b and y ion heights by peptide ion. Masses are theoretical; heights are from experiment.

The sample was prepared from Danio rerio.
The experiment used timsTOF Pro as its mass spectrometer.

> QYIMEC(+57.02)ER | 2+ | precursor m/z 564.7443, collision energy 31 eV
292.129 7 b2
304.162 5 y2
405.213 6 b3
464.192 27 y3
536.254 1 b4
593.235 58 y4
665.296 3 b5
724.275 100 y5
825.327 2 b6
837.359 67 y6
954.370 2 b7
1000.423 11 y7

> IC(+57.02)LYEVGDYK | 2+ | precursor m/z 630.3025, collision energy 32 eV
274.122 96 b2
310.176 85 y2
387.206 64 b3
425.203 20 y3
482.225 100 y4
550.269 19 b4
581.293 48 y5
679.312 29 b5
710.336 71 y6
778.380 23 b6
835.402 19 b7
873.399 8 y7
950.429 9 b8
986.483 39 y8
1146.514 17 y9

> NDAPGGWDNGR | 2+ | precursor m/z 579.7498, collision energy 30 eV
230.077 50 b2
232.140 21 y2
301.114 44 b3
346.183 24 y3
398.167 38 b4
455.188 21 b5
461.210 70 y4
647.290 48 y5
704.311 56 y6
761.333 26 y7
858.385 100 y8
929.422 44 y9